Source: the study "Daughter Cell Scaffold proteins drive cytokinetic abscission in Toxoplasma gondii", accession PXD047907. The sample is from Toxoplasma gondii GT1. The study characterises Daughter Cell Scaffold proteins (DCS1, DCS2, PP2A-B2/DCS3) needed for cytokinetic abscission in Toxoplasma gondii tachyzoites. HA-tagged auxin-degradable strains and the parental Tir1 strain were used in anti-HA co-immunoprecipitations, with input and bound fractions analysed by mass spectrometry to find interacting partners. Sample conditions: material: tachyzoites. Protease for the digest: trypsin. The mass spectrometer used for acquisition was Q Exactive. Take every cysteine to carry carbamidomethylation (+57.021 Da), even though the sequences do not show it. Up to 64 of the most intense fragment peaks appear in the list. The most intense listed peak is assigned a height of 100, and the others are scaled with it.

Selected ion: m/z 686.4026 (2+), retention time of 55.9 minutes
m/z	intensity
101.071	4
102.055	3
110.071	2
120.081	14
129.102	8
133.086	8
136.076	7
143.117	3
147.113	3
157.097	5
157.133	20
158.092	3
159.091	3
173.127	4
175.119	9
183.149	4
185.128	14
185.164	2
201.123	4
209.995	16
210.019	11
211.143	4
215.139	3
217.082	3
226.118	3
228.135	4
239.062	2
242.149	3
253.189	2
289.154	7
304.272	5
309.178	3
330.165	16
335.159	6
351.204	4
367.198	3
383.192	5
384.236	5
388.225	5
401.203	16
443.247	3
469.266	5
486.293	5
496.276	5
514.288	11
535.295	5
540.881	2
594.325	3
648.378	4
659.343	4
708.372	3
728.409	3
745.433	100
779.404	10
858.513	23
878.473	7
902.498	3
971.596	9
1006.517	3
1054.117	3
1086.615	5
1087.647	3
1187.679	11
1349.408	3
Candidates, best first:
#1 AITDLLPLFVNR (prob. 99%)
PTMs: none
Formula: C64H106N16O17
Calculated mass: 1370.7922 Da
Error: -1.1 ppm
Bonds covered: 9 of 11
Source protein: Poly(A)-specific ribonuclease PARN (TGGT1_233930, S7WCM4)
Taxon: Toxoplasma gondii
Observed mass: 1370.791 Da
Peak assignments: 745.433 = y6 | 858.513 = y7 | 157.133 = a2 | 330.165 = int ITD | 401.203 = b4 | 185.128 = b2 | 120.081 = imm(F) | 1187.679 = y10 | 514.288 = b5 | 971.596 = y8 | 175.119 = y1 | 383.192 = b4-18 | 486.293 = a5 | 496.276 = b5-18 | 1086.615 = y9 | 388.225 = y3 | 535.295 = y4 | 183.149 = int LP-28 | 211.143 = int LP | 648.378 = y5 | 443.247 = int ITDL | 217.082 = int TD | 728.409 = y6-17 | 158.092 = y1-17 | 215.139 = int IT